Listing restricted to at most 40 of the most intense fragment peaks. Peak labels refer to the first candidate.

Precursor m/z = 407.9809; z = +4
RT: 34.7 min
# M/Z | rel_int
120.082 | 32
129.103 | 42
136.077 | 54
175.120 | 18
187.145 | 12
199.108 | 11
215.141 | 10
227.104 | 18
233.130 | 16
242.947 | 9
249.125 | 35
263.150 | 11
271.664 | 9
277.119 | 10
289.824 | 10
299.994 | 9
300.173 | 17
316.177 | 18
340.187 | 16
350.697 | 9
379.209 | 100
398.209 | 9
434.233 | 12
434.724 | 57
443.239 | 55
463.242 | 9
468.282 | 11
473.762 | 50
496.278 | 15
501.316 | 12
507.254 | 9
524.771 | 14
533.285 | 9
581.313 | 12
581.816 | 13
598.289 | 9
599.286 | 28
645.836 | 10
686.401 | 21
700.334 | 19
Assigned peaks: 175.120 y1, 271.664 y5++, 300.173 y6++, 350.697 y7++, 379.209 y8++, 443.239 y9++, 524.771 y10++, 581.313 y11++, 645.836 y12++, 463.242 y13+++, 468.282 b4, 263.150 y5-NH3++, 434.233 y9-H2O++, 434.724 y9-NH3++, 199.108 int(PE-CO), 227.104 int(PE), 340.187 int(PEL), 136.077 immonium Y, 581.816 y11++ isotope
Sequences that fit:
- IKPELYQGTGPGGRR (confident, 99%)
Formula: C71H117N23O21 | Theoretical neutral mass: 1627.8794 Da | Share of listed intensity explained: 55% | Species: Homo sapiens | Neutral mass: 1627.894 Da

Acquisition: The specimen is from Homo sapiens. The technique used to fragment the peptides was HCD.